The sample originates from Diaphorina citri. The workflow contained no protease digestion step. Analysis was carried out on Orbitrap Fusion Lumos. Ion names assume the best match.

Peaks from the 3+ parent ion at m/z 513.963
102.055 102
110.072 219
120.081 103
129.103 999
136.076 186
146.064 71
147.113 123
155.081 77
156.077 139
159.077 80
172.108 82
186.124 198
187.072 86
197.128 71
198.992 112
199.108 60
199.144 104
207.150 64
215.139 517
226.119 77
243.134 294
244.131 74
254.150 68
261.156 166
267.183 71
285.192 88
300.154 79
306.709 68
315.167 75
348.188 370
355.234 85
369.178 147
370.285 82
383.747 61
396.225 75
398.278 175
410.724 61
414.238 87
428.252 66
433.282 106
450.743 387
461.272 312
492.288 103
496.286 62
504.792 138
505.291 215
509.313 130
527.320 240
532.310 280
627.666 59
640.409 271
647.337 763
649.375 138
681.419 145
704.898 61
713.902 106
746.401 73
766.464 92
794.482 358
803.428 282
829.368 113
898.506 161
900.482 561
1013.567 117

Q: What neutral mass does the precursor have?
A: From (m/z − 1.00728) × 3 we get 1538.867 Da.

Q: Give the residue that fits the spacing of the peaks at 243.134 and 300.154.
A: Taking the difference yields 57.020, in agreement with glycine (G), residue mass 57.021.

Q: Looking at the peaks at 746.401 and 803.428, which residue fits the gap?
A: Between the peaks lies a gap of 57.027, matching glycine (G), for which the residue mass is 57.021.

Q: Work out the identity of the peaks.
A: 147.113 [y1], 261.156 [y2], 348.188 [y3], 461.272 [y4], 532.310 [y5], 647.337 [y6], 746.401 [y7], 803.428 [y8], 900.482 [y9], 450.743 [y9(2+)], 1013.567 [y10], 649.375 [y13(2+)], 713.902 [y14(2+)], 243.134 [b2], 300.154 [b3], 428.252 [b4], 527.320 [b5], 640.409 [b6], 794.482 [b8], 504.792 [b10(2+)], 129.103 [y1-H2O], 244.131 [y2-NH3], 315.167 [y6-H2O(2+)], 704.898 [y14-H2O(2+)], 509.313 [b5-H2O], 215.139 [a2], 155.081 [internal PG], 159.077 [internal EG-CO], 186.124 [internal GK], 187.072 [internal EG], 254.150 [internal PGV], 285.192 [internal GKV], 369.178 [internal PGVD], 398.278 [internal GKVL], 414.238 [internal EGKV], 102.055 [imm E]

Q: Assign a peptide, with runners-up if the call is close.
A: LEGKVLPGVDALSNK
Match confidence: firm